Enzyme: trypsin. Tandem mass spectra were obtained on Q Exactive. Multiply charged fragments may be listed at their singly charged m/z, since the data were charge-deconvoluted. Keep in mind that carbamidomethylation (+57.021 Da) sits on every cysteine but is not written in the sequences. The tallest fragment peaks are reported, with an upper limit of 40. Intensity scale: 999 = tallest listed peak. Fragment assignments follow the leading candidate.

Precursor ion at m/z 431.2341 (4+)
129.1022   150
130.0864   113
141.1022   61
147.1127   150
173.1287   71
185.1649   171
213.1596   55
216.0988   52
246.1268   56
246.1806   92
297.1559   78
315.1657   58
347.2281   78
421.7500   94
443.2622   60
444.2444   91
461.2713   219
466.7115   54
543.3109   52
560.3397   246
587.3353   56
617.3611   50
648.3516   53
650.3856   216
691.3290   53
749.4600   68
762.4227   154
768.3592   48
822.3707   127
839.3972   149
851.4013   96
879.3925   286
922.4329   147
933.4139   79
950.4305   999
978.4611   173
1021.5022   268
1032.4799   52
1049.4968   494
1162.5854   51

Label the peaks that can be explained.
| m/z | ion |
|---|---|
| 129.1022 | y1-H2O+ |
| 130.0864 | y1-NH3+ |
| 141.1022 | a2+ |
| 147.1127 | y1+ |
| 185.1649 | int. VL-CO |
| 213.1596 | int. VL |
| 216.0988 | int. NT |
| 246.1806 | y2+ |
| 297.1559 | int. VNT-H2O |
| 315.1657 | int. VNT |
| 347.2281 | y3+ |
| 443.2622 | y4-H2O+ |
| 444.2444 | y4-NH3+ |
| 461.2713 | y4+ |
| 466.7115 | b8-H2O++ |
| 543.3109 | y5-NH3+ |
| 560.3397 | y5+ |
| 691.3290 | b6+ |
| 822.3707 | b7+ |
| 922.4329 | a8+ |
| 950.4305 | b8+ |
| 1021.5022 | a9+ |
| 1032.4799 | b9-NH3+ |
| 1049.4968 | b9+ |
| 1162.5854 | b10+ |

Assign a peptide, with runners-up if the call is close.
APTFHHMQVLVNTVK [near certain, 99%]